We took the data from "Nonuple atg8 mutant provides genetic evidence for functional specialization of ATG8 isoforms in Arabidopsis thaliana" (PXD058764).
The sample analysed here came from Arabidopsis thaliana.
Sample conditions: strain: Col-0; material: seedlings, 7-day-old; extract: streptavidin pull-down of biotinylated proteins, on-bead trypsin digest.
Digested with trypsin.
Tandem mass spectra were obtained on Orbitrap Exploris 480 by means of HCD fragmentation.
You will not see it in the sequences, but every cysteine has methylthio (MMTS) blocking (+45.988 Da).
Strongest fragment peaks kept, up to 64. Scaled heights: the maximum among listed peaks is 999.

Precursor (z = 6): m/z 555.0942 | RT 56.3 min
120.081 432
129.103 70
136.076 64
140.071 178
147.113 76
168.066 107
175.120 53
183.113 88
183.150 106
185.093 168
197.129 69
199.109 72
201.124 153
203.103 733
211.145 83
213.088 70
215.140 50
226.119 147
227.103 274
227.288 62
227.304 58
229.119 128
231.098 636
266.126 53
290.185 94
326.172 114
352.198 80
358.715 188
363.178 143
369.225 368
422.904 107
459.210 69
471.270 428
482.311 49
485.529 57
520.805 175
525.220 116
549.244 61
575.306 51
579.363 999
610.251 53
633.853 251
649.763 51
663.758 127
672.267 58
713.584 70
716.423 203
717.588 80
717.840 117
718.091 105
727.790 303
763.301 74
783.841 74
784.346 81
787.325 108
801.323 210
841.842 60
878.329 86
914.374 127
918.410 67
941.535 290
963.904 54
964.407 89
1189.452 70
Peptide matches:
#1 TELDPPHDSNDDSSHHQFPEVPQHPLPPR - 90%
Mods: none
Monoisotopic mass: 3324.5184 Da
Mass error: +0.9 ppm
Matched intensity: 67%
Bond coverage: 10 of 28
Order not shown by the fragments: T1-E2, L3-D4, P5-F18, P19-E20, P22-Q23
Peak labels: 175.120 -> y1, 369.225 -> y3, 482.311 -> y4, 579.363 -> y5, 290.185 -> y5^2+, 716.423 -> y6, 358.715 -> y6^2+, 941.535 -> y8, 471.270 -> y8^2+, 520.805 -> y9^2+, 633.853 -> y11^2+, 422.904 -> y11^3+, 231.098 -> b2, 459.210 -> b4, 352.198 -> y3-NH3, 213.088 -> b2-H2O, 326.172 -> b3-H2O, 203.103 -> a2, 183.150 -> internal PL-CO, 197.129 -> internal VP, 199.109 -> internal PE-CO, 201.124 -> internal LD-CO, 211.145 -> internal PL, 226.119 -> internal PQ, 227.103 -> internal PE, 229.119 -> internal LD, 266.126 -> internal HQ, 363.178 -> internal PQH, 120.081 -> immonium F